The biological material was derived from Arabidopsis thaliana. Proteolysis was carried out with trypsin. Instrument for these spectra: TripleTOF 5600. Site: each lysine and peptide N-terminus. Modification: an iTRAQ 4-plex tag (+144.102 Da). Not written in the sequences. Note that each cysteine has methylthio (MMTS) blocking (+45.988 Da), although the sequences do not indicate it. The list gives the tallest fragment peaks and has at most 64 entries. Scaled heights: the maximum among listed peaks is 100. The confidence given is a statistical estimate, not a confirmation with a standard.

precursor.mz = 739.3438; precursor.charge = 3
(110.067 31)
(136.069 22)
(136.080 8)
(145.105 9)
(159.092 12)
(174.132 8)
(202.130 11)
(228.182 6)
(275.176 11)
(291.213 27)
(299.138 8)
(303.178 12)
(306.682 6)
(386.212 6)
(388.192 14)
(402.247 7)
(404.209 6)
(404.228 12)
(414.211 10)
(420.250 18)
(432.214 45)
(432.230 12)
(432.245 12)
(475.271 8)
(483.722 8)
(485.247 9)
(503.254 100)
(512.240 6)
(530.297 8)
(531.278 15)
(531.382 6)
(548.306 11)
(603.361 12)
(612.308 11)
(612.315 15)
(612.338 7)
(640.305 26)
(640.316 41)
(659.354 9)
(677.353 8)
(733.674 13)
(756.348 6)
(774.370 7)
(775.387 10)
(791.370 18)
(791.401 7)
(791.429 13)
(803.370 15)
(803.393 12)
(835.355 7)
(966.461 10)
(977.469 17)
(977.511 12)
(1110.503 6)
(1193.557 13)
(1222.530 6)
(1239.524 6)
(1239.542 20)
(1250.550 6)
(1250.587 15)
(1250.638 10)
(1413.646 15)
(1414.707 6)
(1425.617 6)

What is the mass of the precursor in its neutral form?
2215.010 Da [(m/z − 1.00728) × 3].

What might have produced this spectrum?
GTEAHYYGSEWNEQEK (0.99)

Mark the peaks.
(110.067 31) [n/a]
(136.069 22) [n/a]
(136.080 8) [n/a]
(145.105 9) [n/a]
(159.092 12) [immonium W]
(174.132 8) [n/a]
(202.130 11) [b1]
(228.182 6) [n/a]
(275.176 11) [n/a]
(291.213 27) [y1]
(299.138 8) [n/a]
(303.178 12) [b2]
(306.682 6) [n/a]
(386.212 6) [n/a]
(388.192 14) [n/a]
(402.247 7) [y2-H2O]
(404.209 6) [n/a]
(404.228 12) [a3]
(414.211 10) [b3-H2O]
(420.250 18) [y2]
(432.214 45) [b3]
(432.230 12) [n/a]
(432.245 12) [n/a]
(475.271 8) [n/a]
(483.722 8) [b7++]
(485.247 9) [b4-H2O]
(503.254 100) [b4]
(512.240 6) [b8++]
(530.297 8) [y3-H2O]
(531.278 15) [n/a]
(531.382 6) [n/a]
(548.306 11) [y3]
(603.361 12) [n/a]
(612.308 11) [n/a]
(612.315 15) [n/a]
(612.338 7) [n/a]
(640.305 26) [n/a]
(640.316 41) [b5]
(659.354 9) [y4-H2O]
(677.353 8) [y4]
(733.674 13) [precursor-NH3+++]
(756.348 6) [n/a]
(774.370 7) [y5-NH3]
(775.387 10) [a6]
(791.370 18) [n/a]
(791.401 7) [y5]
(791.429 13) [n/a]
(803.370 15) [b6]
(803.393 12) [n/a]
(835.355 7) [n/a]
(966.461 10) [b7]
(977.469 17) [y6]
(977.511 12) [n/a]
(1110.503 6) [b9]
(1193.557 13) [y8]
(1222.530 6) [n/a]
(1239.524 6) [n/a]
(1239.542 20) [b10]
(1250.550 6) [n/a]
(1250.587 15) [y9]
(1250.638 10) [n/a]
(1413.646 15) [y10]
(1414.707 6) [n/a]
(1425.617 6) [b11]

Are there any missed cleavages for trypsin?
There are none.

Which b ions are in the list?
b1, b2, b3, b4, b5, b6, b7, b8, b9, b10 and b11.